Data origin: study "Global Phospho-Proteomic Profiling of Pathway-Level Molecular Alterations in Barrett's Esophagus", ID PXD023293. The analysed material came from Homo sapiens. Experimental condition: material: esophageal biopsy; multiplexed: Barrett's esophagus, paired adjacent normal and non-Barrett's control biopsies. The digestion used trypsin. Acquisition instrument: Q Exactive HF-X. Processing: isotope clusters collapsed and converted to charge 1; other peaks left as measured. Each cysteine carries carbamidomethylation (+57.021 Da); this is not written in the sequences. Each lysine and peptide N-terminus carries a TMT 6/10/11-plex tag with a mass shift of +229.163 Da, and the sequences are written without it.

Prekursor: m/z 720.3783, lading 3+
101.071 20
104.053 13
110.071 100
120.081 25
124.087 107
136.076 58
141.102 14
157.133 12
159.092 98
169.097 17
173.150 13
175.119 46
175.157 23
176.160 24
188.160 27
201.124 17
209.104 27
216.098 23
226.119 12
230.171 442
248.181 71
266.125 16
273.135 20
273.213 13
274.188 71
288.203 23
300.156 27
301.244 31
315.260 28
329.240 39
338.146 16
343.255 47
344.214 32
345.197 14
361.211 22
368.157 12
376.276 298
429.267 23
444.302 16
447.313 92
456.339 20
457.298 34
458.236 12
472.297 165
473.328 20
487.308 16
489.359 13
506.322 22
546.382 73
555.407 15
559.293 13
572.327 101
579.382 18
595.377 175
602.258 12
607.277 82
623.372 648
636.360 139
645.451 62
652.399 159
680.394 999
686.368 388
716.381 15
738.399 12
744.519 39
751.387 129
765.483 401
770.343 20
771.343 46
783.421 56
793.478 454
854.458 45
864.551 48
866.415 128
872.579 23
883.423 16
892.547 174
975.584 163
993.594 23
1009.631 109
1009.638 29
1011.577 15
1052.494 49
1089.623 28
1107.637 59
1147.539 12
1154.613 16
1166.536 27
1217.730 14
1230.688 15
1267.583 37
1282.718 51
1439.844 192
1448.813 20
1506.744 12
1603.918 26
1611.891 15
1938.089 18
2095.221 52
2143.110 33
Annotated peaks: y1 376.276 | y3 636.360 | y4 751.387 | y5 866.415 | y6 1052.494 | y7 1166.536 | y8 1267.583 | b1 343.255 | b2 472.297 | b6 892.547 | b7 993.594 | b8 1107.637 | y2-18 487.308 | b7-18 975.584 | b8-18 1089.623 | b11-17 1506.744 | b13-18^2 883.423 | a1 315.260 | a2 444.302 | a6 864.551 | M immonium 104.053 | H immonium 110.071 | W immonium 159.092 | tag ion 230.171
Call: IEHGIITNWDDMEK (99%)
Formula: C90[13C]8H153N21[15N]2O29S; Calculated monoisotopic mass: 2158.1134 Da; Matched intensity: 29%; Termini: one end was not made by the enzyme